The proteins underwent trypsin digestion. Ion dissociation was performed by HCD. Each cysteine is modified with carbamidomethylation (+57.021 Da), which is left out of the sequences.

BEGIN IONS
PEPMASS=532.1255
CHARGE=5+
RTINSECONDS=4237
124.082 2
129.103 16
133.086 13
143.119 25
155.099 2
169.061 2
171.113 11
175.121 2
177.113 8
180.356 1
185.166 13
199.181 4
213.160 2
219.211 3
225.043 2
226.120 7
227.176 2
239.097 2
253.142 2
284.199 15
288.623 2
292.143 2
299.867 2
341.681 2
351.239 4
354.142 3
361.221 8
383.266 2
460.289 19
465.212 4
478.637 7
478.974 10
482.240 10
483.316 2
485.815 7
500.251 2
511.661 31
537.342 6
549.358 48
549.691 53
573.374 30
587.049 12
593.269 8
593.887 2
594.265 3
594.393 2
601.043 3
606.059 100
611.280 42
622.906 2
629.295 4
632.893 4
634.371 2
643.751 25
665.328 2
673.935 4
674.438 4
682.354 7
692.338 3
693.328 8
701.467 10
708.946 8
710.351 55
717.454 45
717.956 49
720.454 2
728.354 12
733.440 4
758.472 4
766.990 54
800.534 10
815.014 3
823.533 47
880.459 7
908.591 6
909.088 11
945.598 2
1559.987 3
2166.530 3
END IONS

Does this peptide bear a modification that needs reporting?
No reportable modification.

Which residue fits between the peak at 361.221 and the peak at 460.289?
A gap of 99.068 fits valine (V), residue mass 99.068.

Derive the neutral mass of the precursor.
2655.591 Da [(m/z − 1.00728) × 5].

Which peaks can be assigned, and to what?
175.121 = y(1) +R, 361.221 = y(3) +VS, 460.289 = y(4) +V, 573.374 = y(5) +L, 701.467 = y(6) +K, 351.239 = y(6)^2, 800.534 = y(7) +V, 673.935 = y(11)^2, 717.454 = y(12)^2 +S, 478.637 = y(12)^3, 766.990 = y(13)^2 +V, 511.661 = y(13)^3, 823.533 = y(14)^2 +L, 549.358 = y(14)^3, 587.049 = y(15)^3 +I, 908.591 = y(16)^2 +G, 606.059 = y(16)^3, 643.751 = y(17)^3 +L, 500.251 = b(5), 629.295 = b(6) +E, 728.354 = b(7) +V, 708.946 = y(12)-NH3^2, 758.472 = y(13)-NH3^2, 815.014 = y(14)-NH3^2, 169.061 = b(2)-H2O, 354.142 = b(4)-H2O, 482.240 = b(5)-H2O, 611.280 = b(6)-H2O, 710.351 = b(7)-H2O, 880.459 = b(9)-H2O, 143.119 = internal-LG-CO, 171.113 = internal-LG, 185.166 = internal-VL-CO, 199.181 = internal-IL-CO, 213.160 = internal-VL, 227.176 = internal-IL, 284.199 = internal-LGI, 383.266 = internal-VLGI, 478.974 = y(12)^3 M+1, 549.691 = y(14)^3 M+1, 674.438 = y(11)^2 M+1, 717.956 = y(12)^2 M+1, 909.088 = y(16)^2 M+1

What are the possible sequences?
EGANKEVLGILVSYRVKVKLVVSR
Probability: 0.99